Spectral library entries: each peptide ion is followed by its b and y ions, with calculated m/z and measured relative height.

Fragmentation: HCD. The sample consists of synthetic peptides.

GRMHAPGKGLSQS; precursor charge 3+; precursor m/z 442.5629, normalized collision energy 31
- 106.0499 (21) y1,
- 214.1299 (5) b2,
- 234.1084 (4) y2,
- 241.6183 (93) b4++,
- 277.1368 (57) b5++,
- 321.1405 (2) y3,
- 325.6632 (2) b6++,
- 345.1703 (6) b3,
- 354.1739 (2) b7++,
- 387.2112 (28) y8++,
- 418.2214 (5) b8++,
- 422.7298 (1) y9++,
- 446.7321 (14) b9++,
- 482.2292 (100) b4,
- 491.2592 (1) y10++,
- 503.2742 (12) b10++,
- 546.7902 (11) b11++,
- 553.2664 (72) b5,
- 610.8195 (5) b12++,
- 619.3409 (2) y6,
- 676.3624 (7) y7,
- 707.3406 (2) b7,
- 773.4152 (29) y8,
- 835.4355 (1) b8,
- 844.4523 (1) y9

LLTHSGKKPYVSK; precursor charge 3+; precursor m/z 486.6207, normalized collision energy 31
- 147.1128 (11) y1,
- 227.1754 (16) b2,
- 234.1448 (12) y2,
- 297.1683 (13) y5++,
- 328.2231 (2) b3,
- 333.2133 (4) y3,
- 361.2158 (3) y6++,
- 433.2664 (6) b8++,
- 496.2766 (4) y4,
- 497.2900 (9) y9++,
- 552.3140 (3) b5,
- 565.8195 (23) y10++,
- 593.3293 (25) y5,
- 609.3355 (2) b6,
- 612.8586 (4) b11++,
- 616.3433 (100) y11++,
- 656.3746 (4) b12++,
- 672.8853 (44) y12++,
- 721.4243 (4) y6,
- 737.4304 (3) b7,
- 865.5254 (3) b8,
- 906.5407 (4) y8,
- 993.5728 (13) y9

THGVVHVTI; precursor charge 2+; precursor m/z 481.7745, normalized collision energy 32
- 132.1019 (32) y1,
- 233.1496 (38) y2,
- 239.1139 (80) b2,
- 296.1353 (8) b3,
- 316.1692 (100) b6++,
- 365.7034 (27) b7++,
- 395.2037 (16) b4,
- 416.2272 (19) b8++,
- 431.2507 (12) y8++,
- 469.2769 (9) y4,
- 494.2722 (50) b5,
- 631.3311 (52) b6,
- 724.4352 (14) y7,
- 730.3995 (9) b7